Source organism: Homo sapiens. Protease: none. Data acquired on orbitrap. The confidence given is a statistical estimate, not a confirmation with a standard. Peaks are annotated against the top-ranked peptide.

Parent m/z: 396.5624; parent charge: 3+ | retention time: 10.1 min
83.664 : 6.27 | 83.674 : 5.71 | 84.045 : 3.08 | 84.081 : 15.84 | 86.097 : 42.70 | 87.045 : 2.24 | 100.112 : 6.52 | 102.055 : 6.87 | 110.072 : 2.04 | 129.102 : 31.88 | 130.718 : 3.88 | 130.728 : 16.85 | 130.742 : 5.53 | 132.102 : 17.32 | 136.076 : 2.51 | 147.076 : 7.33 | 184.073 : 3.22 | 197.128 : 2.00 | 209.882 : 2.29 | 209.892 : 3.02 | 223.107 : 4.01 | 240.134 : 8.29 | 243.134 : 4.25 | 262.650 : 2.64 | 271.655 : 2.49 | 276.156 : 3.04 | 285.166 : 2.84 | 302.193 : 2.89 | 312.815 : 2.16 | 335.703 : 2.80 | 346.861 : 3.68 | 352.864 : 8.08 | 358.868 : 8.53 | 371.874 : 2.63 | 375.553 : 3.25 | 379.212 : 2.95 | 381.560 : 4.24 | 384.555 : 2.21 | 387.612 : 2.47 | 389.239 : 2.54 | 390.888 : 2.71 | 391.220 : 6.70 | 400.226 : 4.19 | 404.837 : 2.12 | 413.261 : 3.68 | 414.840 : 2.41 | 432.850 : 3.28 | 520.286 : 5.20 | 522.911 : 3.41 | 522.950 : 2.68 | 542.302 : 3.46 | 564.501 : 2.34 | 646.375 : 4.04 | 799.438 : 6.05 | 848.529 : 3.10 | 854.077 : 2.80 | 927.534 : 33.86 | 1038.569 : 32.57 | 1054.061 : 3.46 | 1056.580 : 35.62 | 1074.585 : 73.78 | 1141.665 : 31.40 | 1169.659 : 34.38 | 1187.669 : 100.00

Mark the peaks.
y1 +L 132.102; y3 +KE 389.239; y5 +KE 646.375; b2 +RQ 285.166; b3 +K 413.261; b4 +E 542.302; b4^2 271.655; b5^2 +K 335.703; b6 +E 799.438; b6^2 400.226; b7 +K 927.534; b8 +E 1056.580; y2-18 243.134; b4-18^2 262.650; b6-18^2 391.220; b8-18 1038.569; parent-17^3 390.888; parent 1187.669; imm E-18 84.045; imm K-17 84.081; imm L/I 86.097; imm E 102.055

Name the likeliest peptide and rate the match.
RQKEKEKEL
Probability correct: 0.95

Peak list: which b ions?
b2, b3, b4, b5, b6, b7 and b8.

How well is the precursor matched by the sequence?
Error in ppm: -1.4 (calculated m/z 396.5629).

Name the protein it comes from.
Protein PRRC2C (PRRC2C, Q9Y520), residues 569 to 577.

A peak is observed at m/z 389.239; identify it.
The peak at m/z 389.239 is y3: the last 3 residues (KEL), charge 1+.